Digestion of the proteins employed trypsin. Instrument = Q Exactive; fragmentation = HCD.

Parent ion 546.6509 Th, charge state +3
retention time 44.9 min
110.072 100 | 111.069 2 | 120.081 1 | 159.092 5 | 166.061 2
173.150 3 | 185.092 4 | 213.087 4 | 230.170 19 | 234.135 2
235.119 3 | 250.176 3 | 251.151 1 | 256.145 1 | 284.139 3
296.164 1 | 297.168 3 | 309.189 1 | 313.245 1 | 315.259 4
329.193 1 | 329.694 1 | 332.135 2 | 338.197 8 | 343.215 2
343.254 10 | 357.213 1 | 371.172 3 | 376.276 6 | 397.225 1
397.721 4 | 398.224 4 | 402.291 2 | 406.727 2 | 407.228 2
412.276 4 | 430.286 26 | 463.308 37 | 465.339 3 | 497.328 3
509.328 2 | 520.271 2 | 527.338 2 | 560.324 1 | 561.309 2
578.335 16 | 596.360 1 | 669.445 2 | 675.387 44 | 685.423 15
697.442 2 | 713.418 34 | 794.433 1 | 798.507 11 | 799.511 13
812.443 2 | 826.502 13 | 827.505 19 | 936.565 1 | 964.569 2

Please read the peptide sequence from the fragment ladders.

Precursor: m/z 546.6509; charge: 3+; neutral mass: 1636.931 Da.

The y ladder begins at 19.018 (water plus a proton) and is read from the C-terminus:
y1 376.276: +357.258 = K(+229.16)
y2 463.308: +87.032 = S
y3 578.335: +115.027 = D
y4 675.387: +97.052 = P
y5 812.443: +137.056 = H
Subtracting the last y ion from MH+: 825.50 = residues left unassigned

From a start of one proton (1.007), the b ions read from the N-terminal end:
b1 343.254: +342.247 = L/I with the terminal +229.16
b2 430.286: +87.032 = S
b3 527.338: +97.052 = P
b4 713.418: +186.080 = W
b5 826.502: +113.084 = L/I

With a calculated mass of 1636.934 Da, [+229.1629]-LSPWIHPDSK[+229.1629] is the matched peptide. Caveat: nothing in these steps tells L from I.

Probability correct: 99%
Ion assignments:
imm. H	110.072
imm. W	159.092
internal SP	185.092
internal PD	213.087
tag ion	230.170
internal HP	235.119
internal IH	251.151
internal PW-CO	256.145
internal PW	284.139
a1	315.259
y4-H2O++	329.193
y4++	338.197
b1	343.254
internal SPW	371.172
y1	376.276
internal PWI	397.225
y5-H2O++	397.721
a2	402.291
y5++	406.727
b2-H2O	412.276
b2	430.286
y2	463.308
b3-H2O	509.328
b3	527.338
y3-H2O	560.324
y3-NH3	561.309
y3	578.335
y4	675.387
a4	685.423
b4	713.418
y5-H2O	794.433
a5	798.507
y5	812.443
b5	826.502